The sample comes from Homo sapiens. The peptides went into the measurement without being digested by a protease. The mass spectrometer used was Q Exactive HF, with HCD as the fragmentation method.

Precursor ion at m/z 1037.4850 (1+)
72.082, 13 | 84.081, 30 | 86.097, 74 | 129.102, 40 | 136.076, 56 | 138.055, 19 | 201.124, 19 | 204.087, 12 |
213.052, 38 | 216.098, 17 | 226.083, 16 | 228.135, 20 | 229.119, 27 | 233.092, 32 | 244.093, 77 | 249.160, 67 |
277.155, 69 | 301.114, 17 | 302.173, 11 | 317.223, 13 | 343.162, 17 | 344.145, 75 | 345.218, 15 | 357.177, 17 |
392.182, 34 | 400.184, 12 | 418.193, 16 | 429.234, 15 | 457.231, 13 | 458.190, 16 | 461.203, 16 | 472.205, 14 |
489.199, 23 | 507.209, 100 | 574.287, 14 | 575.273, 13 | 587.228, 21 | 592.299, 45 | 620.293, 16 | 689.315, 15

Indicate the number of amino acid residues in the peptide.
It has 9 residues.

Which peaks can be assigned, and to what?
y(4) = 418.193 | b(2) = 277.155 | b(3) = 392.182 | b(4) = 507.209 | b(5) = 620.293 | y(4)-18 = 400.184 | b(4)-18 = 489.199 | a(2) = 249.160 | a(5) = 592.299 | LD-28 internal = 201.124 | NE-28 internal = 216.098 | NE-18 internal = 226.083 | LN internal = 228.135 | LD internal = 229.119 | NE internal = 244.093 | NEG internal = 301.114 | DLN internal = 343.162 | LDD internal = 344.145 | LNE internal = 357.177 | LDDL internal = 457.231 | DDLN internal = 458.190 | DLNE internal = 472.205 | imm V = 72.082 | imm L/I = 86.097 | imm Y = 136.076

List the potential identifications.
- YLDDLNEGV - firm, 98%

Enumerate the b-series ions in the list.
b2, b3, b4 and b5.

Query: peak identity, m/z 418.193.
Peak at m/z 418.193, assigned y(4): the last 4 residues (NEGV), charge 1+.